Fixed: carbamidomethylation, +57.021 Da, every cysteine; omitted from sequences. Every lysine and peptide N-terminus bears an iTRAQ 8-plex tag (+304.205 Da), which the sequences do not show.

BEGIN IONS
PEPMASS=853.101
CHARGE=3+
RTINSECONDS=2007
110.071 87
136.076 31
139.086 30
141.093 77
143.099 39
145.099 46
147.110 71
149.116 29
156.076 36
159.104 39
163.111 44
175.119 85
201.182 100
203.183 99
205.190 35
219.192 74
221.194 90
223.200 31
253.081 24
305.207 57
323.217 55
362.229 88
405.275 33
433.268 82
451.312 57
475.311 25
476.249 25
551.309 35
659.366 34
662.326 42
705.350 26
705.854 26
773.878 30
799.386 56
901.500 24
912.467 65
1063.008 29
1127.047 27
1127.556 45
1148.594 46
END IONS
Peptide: GAPEIEQAGHDHVLHWTAER - firm
PTMs: only the fixed ones
Calculated monoisotopic mass: 2556.2776 Da
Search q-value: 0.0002
Protein's organism: Penaeus vannamei
Stretches of unproven order: P3-E4, I5-E6, Q7-D11, T17-A18
What each peak is:
175.12 y1
476.25 y4
662.33 y5
799.39 y6
912.47 y7
1148.59 y9
1063.01 y18++
362.23 b1
433.27 b2
659.37 b4
901.50 b6
705.35 b11++
773.88 b12++
1127.56 b18++
405.28 a2
110.07 H immonium
705.85 b11++ iso1

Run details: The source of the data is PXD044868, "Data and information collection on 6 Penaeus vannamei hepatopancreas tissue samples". The biological source of the sample is Penaeus vannamei. Sample conditions: material: hepatopancreas; treatment: white spot syndrome virus infection; time: 12 h post infection. The proteins had been digested by trypsin. The mass spectrometer was Q Exactive HF.